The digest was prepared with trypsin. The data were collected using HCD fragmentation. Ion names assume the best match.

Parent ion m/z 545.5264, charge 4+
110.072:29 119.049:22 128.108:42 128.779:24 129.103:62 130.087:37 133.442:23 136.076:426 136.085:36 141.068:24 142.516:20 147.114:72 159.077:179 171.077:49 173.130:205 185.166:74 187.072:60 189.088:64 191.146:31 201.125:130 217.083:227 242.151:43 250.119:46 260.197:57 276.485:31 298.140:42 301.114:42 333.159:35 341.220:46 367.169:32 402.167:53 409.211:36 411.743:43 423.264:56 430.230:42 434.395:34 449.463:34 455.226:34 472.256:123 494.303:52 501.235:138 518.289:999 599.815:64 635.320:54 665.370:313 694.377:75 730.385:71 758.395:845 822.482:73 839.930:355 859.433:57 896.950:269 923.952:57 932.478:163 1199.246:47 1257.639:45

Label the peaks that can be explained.
147.11 y1, 260.20 y2, 423.26 y3, 494.30 y4, 694.38 y6, 822.48 y7, 411.74 y7²⁺, 665.37 y11²⁺, 758.40 y13²⁺, 839.93 y14²⁺, 896.95 y15²⁺, 932.48 y16²⁺, 201.13 b2, 501.24 b5, 129.10 y1-H2O, 130.09 y1-NH3, 599.82 y10-H2O²⁺, 923.95 y16-NH3²⁺, 298.14 b3-H2O, 173.13 a2, 159.08 int. DA-CO, 187.07 int. DA, 189.09 int. TD-CO, 217.08 int. TD, 242.15 int. LQ, 402.17 int. TDAN, 110.07 immonium H, 136.08 immonium Y

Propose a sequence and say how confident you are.
VTDANYGELQEHKAQ[Deamidated]AYLK
Confidence in the match: very high
Other candidates: none

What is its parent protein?
V-set and transmembrane domain-containing protein 2A (VSTM2A, Q8TAG5), residues 129 to 147.

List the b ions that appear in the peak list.
b2 and b5.